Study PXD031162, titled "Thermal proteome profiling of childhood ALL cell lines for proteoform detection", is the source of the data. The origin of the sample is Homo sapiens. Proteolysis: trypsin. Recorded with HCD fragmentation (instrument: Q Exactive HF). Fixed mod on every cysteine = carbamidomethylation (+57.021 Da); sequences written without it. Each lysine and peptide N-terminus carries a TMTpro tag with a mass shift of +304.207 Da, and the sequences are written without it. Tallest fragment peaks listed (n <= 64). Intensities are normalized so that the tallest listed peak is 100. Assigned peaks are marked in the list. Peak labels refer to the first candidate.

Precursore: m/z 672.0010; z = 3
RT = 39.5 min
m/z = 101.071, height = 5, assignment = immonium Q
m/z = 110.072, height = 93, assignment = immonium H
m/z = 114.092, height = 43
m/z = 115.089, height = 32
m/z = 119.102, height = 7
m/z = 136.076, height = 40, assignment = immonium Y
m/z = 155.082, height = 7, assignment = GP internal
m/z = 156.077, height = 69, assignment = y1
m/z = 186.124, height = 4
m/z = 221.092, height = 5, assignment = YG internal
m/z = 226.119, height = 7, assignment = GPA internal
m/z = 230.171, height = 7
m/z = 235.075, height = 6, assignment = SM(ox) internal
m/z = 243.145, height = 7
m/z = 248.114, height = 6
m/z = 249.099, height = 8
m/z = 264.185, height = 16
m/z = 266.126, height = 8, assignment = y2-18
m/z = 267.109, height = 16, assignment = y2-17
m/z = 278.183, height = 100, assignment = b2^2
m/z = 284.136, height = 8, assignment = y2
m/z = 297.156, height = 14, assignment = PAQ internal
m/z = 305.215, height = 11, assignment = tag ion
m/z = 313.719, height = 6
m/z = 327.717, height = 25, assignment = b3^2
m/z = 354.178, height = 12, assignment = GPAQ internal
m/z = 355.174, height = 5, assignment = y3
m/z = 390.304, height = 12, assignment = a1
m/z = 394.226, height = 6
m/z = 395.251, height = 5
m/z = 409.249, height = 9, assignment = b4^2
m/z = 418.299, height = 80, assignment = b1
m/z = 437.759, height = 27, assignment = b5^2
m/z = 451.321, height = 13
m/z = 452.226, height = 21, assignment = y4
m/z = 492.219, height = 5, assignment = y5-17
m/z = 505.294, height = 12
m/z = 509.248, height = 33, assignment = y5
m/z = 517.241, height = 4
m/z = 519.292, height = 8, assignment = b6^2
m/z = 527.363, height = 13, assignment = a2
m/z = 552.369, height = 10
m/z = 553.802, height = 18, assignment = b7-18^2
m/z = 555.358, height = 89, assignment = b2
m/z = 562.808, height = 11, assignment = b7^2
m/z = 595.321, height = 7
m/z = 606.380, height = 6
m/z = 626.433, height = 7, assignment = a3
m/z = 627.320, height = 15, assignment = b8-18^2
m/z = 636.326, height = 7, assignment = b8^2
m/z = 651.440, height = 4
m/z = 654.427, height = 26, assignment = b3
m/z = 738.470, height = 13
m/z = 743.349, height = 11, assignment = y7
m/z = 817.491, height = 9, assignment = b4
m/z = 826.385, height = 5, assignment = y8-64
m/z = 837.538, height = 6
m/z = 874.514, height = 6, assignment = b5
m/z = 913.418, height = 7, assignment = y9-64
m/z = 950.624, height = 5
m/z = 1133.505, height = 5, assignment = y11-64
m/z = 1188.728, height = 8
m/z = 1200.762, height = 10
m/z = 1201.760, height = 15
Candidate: IHVYGYSM(ox)AYGPAQH
Confidence in the match: 99%
Modified residues: oxidation on M8 | Monoisotopic mass: 2012.9739 Da | Precursor mass error: +3.6 ppm | Cleavages seen: 13 of 14 | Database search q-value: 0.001 | Protein match: 14 kDa phosphohistidine phosphatase (PHPT1, Q9NRX4) | Location: 88-102 | Observed mass: 2012.981 Da | Cleavage: one end was not made by the enzyme